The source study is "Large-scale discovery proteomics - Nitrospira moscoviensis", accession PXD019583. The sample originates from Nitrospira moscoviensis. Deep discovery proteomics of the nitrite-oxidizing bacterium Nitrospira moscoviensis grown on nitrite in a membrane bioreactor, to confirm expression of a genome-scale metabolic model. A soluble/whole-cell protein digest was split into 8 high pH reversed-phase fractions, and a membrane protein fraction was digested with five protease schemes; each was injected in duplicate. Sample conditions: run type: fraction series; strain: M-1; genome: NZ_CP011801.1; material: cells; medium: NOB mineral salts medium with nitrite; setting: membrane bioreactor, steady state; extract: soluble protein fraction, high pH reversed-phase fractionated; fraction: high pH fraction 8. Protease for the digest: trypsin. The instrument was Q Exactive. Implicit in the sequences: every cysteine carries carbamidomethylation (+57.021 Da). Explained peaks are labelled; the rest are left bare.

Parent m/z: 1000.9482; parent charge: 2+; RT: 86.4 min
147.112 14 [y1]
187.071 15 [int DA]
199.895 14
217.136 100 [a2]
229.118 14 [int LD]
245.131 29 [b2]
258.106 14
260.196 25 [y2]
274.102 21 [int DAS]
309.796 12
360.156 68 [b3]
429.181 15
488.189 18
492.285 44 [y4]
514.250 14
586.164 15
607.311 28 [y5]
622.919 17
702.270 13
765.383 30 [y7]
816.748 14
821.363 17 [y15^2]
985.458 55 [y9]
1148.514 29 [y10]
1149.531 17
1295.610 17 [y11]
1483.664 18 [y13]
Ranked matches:
#1 MLDASSTFYGYSADTMLK | confident
Mods: none
Theoretical neutral mass: 1999.8907 Da
Bonds covered: 11 of 17
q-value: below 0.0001
Observed mass: 1999.882 Da